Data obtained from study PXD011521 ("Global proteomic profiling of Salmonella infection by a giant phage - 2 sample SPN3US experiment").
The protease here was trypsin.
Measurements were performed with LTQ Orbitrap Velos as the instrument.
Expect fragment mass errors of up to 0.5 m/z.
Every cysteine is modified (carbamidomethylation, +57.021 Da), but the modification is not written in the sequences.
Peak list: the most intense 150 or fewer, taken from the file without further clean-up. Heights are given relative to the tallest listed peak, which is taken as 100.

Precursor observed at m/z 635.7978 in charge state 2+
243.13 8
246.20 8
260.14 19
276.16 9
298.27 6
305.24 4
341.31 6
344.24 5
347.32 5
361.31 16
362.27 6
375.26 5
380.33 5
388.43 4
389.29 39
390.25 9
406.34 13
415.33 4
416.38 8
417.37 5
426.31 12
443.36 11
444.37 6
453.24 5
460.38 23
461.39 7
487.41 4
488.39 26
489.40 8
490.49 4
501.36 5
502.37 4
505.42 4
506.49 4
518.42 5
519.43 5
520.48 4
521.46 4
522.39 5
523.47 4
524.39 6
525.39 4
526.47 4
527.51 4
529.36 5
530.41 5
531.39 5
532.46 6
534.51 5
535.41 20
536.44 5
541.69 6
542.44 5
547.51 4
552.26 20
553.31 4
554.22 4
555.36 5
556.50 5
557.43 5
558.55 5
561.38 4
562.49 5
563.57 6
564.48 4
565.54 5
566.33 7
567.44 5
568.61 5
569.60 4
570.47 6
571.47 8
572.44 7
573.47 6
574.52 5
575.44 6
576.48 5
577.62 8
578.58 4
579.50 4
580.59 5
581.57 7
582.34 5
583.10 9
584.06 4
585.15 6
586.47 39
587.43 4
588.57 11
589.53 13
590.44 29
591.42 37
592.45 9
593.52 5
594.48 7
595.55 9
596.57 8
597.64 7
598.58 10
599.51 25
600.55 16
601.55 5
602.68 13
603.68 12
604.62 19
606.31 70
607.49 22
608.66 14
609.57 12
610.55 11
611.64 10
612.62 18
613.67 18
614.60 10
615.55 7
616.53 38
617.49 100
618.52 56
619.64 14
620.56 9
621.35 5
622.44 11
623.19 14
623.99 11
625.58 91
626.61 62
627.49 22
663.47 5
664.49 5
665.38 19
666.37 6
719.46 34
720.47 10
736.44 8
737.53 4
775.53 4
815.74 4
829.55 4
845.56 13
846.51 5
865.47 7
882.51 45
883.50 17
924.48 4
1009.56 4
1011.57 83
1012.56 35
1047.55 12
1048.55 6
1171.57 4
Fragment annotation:
mz,ion
305.24,y3
406.34,y4
535.41,y5
606.31,y6
719.46,y7
882.51,y8
1011.57,y9
1171.57,y10
586.47,y10++
260.14,b2
389.29,b3
552.26,b4
665.38,b5
736.44,b6
361.31,a3
390.25,b3 M+1
536.44,y5 M+1
553.31,b4 M+1
607.49,y6 M+1
666.37,b5 M+1
720.47,y7 M+1
737.53,b6 M+1
883.50,y8 M+1
1012.56,y9 M+1
Top hit: VCEYIAETSAK - 99%
PTMs: only the fixed ones
Chemical formula: C54H87N13O20S
Calculated mass: 1269.5911 Da
Share of listed intensity explained: 30%
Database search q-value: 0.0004
Neutral mass: 1269.581 Da
Residues the ladder does not order: S9-K11